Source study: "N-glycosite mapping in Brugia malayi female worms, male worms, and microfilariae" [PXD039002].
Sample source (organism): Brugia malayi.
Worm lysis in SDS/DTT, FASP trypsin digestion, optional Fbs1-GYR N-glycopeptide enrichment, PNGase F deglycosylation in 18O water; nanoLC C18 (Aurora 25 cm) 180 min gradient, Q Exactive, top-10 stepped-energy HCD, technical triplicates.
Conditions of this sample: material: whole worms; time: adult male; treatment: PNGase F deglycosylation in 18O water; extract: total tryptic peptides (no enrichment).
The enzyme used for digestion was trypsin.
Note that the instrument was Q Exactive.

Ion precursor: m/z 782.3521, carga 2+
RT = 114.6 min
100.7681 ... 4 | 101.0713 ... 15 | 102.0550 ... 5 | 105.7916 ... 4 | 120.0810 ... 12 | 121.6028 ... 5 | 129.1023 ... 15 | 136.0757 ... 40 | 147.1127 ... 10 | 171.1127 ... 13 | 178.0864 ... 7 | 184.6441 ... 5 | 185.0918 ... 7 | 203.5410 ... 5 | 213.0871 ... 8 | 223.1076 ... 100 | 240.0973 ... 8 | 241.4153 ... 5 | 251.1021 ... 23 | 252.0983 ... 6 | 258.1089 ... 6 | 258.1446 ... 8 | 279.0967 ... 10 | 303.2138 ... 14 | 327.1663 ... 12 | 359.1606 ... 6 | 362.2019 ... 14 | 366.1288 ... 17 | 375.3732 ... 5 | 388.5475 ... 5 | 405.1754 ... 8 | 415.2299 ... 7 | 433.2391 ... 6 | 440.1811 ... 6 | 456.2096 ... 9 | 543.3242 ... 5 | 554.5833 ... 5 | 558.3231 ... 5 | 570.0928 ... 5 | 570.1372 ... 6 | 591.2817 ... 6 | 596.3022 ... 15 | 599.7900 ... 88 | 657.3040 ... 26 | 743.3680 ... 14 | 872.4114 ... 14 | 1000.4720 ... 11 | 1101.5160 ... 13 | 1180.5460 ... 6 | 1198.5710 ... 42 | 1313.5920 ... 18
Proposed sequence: SYDPTQEFYASQK - 0.99
Modifications: none
Molecular formula: C70H98N16O25
Cleavages seen: 10 of 12
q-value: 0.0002
Protein: BMA-ENPL-1, isoform b (bma-enpl-1, A0A1P6C609)
Protein positions: 673-685
Organism: Brugia malayi
Fragment annotation: 147.11 [y1] | 362.20 [y3] | 433.24 [y4] | 596.30 [y5] | 743.37 [y6] | 872.41 [y7] | 1000.47 [y8] | 1101.52 [y9] | 1198.57 [y10] | 599.79 [y10^2] | 1313.59 [y11] | 657.30 [y11^2] | 251.10 [b2] | 366.13 [b3] | 129.10 [y1-H2O] | 258.14 [y2-NH3] | 415.23 [y4-H2O] | 591.28 [y10-NH3^2] | 223.11 [a2] | 185.09 [int DP-CO] | 213.09 [int DP] | 240.10 [int QE-H2O] | 258.11 [int QE] | 279.10 [int YD] | 327.17 [int PTQ] | 405.18 [int QEF] | 440.18 [int EFY] | 456.21 [int PTQE] | 101.07 [imm. Q] | 102.06 [imm. E] | 120.08 [imm. F] | 136.08 [imm. Y]